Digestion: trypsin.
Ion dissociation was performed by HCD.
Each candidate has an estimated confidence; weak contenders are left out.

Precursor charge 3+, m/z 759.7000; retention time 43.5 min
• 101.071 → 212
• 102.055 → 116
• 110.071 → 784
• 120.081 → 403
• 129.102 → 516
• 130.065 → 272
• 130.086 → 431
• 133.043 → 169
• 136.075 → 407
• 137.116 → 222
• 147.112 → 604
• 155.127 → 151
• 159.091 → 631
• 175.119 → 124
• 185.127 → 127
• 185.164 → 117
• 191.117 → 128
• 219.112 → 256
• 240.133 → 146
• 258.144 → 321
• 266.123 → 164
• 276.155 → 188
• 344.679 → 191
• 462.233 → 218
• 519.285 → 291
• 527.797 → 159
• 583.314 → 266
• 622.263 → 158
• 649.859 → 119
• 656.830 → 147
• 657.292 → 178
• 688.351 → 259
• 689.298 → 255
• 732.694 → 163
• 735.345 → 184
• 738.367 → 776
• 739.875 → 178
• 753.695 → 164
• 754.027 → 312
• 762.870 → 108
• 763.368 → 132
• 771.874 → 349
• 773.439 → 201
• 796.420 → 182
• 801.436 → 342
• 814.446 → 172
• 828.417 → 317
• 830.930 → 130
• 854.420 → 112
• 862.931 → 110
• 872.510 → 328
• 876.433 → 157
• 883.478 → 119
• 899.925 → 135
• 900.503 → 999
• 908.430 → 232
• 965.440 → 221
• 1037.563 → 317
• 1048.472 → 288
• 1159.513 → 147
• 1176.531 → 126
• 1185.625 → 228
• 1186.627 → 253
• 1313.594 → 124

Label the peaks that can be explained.
- y(1) +K, 147.112
- y(2) +E, 276.155
- y(3) +W, 462.233
- y(4) +C[Carbamidomethyl], 622.263
- y(5) +L, 735.345
- y(7) +TE, 965.440
- y(10) 2+ +HQM[Oxidation], 689.298
- b(5), 688.351
- b(5) 2+, 344.679
- b(6) +L, 801.436
- b(7) +V, 900.503
- b(8) +H, 1037.563
- b(8) 2+, 519.285
- b(9) 2+ +Q, 583.314
- b(10) 2+ +M[Oxidation], 656.830
- b(12) 2+ +TE, 771.874
- b(13) 2+ +L, 828.417
- b(14) 2+ +C[Carbamidomethyl], 908.430
- y(1)-H2O, 129.102
- y(1)-NH3, 130.086
- y(2)-H2O, 258.144
- y(8)-CH4SO, 1048.472
- y(9)-CH4SO, 1176.531
- y(10)-CH4SO, 1313.594
- b(7)-NH3, 883.478
- b(12)-H2O 2+, 762.870
- b(12)-NH3 2+, 763.368
- b(14)-NH3 2+, 899.925
- a(1), 101.071
- a(6), 773.439
- a(7), 872.510
- parent-CH4SO 3+, 738.367
- parent-H2O 3+, 753.695
- parent-NH3 3+, 754.027
- internal HQ, 266.123
- imm E, 102.055
- imm H, 110.071
- imm F, 120.081
- imm C(cam), 133.043
- imm W, 159.091

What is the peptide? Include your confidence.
{"QRFQQLVHQM[Oxidation]TELC[Carbamidomethyl]WEK": "99%"}

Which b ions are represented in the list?
b5, b6, b7, b8, b9, b10, b12, b13 and b14.

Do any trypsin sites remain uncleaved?
The sequence shows 1: after R2.

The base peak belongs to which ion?
m/z 900.503 is due to b(7), that is, the first 7 residues (QRFQQLV), charge 1+.